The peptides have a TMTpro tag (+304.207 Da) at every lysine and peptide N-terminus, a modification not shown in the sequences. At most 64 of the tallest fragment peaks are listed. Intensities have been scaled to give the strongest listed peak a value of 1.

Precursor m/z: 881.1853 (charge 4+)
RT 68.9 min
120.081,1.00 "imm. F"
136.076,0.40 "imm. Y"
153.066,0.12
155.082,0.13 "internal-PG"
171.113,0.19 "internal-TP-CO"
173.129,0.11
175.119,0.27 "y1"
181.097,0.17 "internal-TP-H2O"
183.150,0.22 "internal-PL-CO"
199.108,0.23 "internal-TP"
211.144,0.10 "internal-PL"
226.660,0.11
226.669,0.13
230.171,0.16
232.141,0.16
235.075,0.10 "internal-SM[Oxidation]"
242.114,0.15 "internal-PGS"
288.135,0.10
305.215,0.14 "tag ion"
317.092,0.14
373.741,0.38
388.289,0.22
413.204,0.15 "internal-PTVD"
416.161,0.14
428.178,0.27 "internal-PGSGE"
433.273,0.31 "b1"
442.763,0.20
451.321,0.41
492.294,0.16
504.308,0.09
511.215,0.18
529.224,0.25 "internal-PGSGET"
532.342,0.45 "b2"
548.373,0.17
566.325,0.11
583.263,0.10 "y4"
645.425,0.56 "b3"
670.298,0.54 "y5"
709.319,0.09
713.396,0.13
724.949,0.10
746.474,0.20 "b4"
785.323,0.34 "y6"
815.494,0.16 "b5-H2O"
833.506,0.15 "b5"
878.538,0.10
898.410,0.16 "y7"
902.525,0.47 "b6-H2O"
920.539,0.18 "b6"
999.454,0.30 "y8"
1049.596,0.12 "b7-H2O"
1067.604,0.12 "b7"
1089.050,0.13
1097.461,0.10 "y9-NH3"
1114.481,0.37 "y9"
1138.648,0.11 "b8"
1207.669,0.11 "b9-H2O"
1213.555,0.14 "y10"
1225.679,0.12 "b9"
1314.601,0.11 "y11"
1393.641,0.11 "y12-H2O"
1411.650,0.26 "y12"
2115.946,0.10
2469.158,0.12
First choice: QVLTSSFASM[Oxidation]PLPGSGETPTVDTIDSYMNR (confidence 99%)
Modifications: oxidation on M10; Calculated mass: 3520.7026 Da; Error: +2.7 ppm; Cleavages seen: 19 of 29; Species: Homo sapiens; Residues the ladder does not order: M10-T18, Y27-N29

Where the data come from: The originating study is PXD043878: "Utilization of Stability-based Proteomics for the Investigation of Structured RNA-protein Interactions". Species of origin: Homo sapiens. Experimental condition: strain: LNCaP; material: nuclear lysate. Digestion: trypsin. The measurements used Orbitrap Exploris 480 as the mass spectrometer and HCD for fragmentation.